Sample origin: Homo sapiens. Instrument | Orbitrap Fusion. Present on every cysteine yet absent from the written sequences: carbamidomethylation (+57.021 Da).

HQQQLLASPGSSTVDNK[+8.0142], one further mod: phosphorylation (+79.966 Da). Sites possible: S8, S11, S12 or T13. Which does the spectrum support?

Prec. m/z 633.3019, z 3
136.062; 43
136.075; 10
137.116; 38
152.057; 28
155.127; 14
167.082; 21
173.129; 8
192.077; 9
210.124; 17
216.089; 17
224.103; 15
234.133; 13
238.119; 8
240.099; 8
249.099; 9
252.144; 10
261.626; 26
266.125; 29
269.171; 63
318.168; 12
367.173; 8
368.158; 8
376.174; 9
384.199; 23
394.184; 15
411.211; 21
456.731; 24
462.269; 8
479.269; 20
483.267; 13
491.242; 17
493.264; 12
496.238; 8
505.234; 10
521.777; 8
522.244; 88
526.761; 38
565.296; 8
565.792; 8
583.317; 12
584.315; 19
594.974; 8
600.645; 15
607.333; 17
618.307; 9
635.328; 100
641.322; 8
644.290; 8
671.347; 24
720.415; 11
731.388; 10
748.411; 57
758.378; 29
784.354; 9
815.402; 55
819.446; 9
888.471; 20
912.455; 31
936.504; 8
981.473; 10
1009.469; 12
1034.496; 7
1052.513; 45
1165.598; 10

Evidence: y7 at 758.378, y8 at 815.402 and y9 at 912.455. Fits S8. Does not fit S11. Looking at y7 at 758.378, y8 at 815.402 and y9 at 912.455, the match is with S8, not with S12. ion(s): y7 at 758.378, y8 at 815.402 and y9 at 912.455 | fits: S8 | does not fit: T13. HQQQLLAS[+79.9663]PGSSTVDNK[+8.0142], modified at S8.

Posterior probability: 0.99
What each peak is:
* 635.328 = b5
* 522.244 = b4
* 269.171 = y2
* 748.411 = b6
* 815.402 = y8
* 1052.513 = y11-H3PO4
* 526.761 = y11-H3PO4^2
* 137.116 = y1-H2O
* 912.455 = y9
* 758.378 = y7
* 266.125 = b2
* 261.626 = b4^2
* 671.347 = y6
* 456.731 = y9^2
* 384.199 = y3
* 888.471 = b8-H3PO4
* 584.315 = y5
* 491.242 = y10-H3PO4^2
* 607.333 = a5
* 394.184 = b3
* 600.645 = precursor-H3PO4^3
* 155.127 = y1
* 483.267 = y4
* 318.168 = b5^2
* 493.264 = b9-H3PO4^2
* 720.415 = a6
* 252.144 = y2-NH3
* 981.473 = y10-H3PO4
* 731.388 = b6-NH3
* 1165.598 = y12-H3PO4
* 376.174 = b3-H2O
* 618.307 = b5-NH3
* 249.099 = b2-NH3
* 819.446 = b7
* 521.777 = b10-H3PO4^2
* 367.173 = y3-NH3
* 565.792 = b11-H3PO4^2 isotope
* 565.296 = b11-H3PO4^2